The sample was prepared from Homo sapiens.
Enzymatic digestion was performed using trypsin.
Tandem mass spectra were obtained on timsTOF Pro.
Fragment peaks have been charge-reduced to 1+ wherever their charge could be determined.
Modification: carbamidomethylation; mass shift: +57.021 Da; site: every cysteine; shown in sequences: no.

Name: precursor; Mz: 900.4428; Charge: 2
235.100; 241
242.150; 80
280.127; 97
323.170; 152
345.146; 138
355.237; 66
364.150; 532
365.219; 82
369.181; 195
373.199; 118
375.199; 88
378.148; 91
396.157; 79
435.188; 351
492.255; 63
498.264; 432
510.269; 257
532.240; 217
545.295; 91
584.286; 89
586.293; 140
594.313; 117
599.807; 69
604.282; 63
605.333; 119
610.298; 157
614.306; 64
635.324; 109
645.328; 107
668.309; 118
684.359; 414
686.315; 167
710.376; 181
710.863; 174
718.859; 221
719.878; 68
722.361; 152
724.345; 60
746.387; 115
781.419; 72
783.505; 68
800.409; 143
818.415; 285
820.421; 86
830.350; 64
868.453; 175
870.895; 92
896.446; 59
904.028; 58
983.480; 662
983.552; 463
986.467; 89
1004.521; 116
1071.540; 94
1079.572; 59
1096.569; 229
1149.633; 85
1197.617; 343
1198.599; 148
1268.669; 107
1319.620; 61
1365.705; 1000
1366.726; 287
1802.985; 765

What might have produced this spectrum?
* SFEAPATIN(deam)SASLHPEK [99%]

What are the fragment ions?
364.15 (b3), 435.19 (b4), 492.26 (y4-H2O), 510.27 (y4), 532.24 (b5), 605.33 (y5-H2O), 686.32 (b7-H2O), 710.38 (y6), 781.42 (y7), 868.45 (y8), 983.48 (y9), 1096.57 (y10), 1197.62 (y11), 1365.71 (y13)

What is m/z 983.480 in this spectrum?
Peak m/z 983.480 -> y9: the last 9 residues (NSASLHPEK), charge 1+.

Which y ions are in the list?
y4, y6, y7, y8, y9, y10, y11 and y13.